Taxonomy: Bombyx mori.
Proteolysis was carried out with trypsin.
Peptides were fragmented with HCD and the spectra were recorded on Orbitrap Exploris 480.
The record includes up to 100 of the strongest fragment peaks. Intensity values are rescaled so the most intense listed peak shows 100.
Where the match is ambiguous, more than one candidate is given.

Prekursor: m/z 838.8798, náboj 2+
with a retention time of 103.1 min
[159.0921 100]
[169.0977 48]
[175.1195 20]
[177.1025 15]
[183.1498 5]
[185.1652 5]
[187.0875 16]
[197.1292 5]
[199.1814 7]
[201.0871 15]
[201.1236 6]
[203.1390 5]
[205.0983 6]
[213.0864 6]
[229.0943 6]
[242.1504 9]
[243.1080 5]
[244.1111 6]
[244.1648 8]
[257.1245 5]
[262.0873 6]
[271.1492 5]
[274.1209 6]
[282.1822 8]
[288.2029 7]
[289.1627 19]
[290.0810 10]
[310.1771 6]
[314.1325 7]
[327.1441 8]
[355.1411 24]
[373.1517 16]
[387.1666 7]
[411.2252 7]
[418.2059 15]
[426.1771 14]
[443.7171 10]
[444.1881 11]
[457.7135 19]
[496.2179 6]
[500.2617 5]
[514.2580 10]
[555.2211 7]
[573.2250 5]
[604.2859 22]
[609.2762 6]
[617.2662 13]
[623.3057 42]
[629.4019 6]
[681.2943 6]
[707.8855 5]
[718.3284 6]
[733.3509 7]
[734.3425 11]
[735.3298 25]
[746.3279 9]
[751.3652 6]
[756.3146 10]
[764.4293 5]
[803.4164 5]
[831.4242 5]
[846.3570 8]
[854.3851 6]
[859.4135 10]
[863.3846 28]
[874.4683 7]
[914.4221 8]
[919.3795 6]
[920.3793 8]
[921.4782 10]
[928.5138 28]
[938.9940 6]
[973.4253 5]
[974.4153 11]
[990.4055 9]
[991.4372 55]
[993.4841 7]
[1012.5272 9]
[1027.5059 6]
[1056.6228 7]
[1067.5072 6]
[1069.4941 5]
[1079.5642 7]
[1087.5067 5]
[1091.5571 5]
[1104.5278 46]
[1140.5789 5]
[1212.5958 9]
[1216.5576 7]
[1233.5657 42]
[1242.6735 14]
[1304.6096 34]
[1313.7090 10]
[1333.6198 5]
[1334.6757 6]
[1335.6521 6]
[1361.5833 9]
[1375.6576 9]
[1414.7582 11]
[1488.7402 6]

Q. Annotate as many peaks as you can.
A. imm W (159.0921), y1+ (175.1195), internal AE (201.0871), internal LQ (242.1504), internal QQ (257.1245), y2+ (289.1627), b3-H2O+ (355.1411), b3+ (373.1517), internal WAE (387.1666), y3+ (418.2059), b4-H2O+ (426.1771), b4+ (444.1881), b5-H2O+ (555.2211), y4+ (604.2859), y5+ (735.3298), y6-NH3+ (846.3570), y6+ (863.3846), y7-H2O+ (973.4253), y7-NH3+ (974.4153), y7+ (991.4372), y8-NH3+ (1087.5067), y8+ (1104.5278), y9+ (1233.5657), y10+ (1304.6096)

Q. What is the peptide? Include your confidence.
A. EGWAELQQMWENR (almost certain, 99%)

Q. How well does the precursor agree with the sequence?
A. Calculated m/z 838.8779 implies an error of +2.2 ppm.

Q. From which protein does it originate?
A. Spectrin beta chain (A0A8R2R021), residues 1149 to 1161 (not unique: other genes encoding it, 10).

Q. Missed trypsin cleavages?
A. Missed cleavages: none.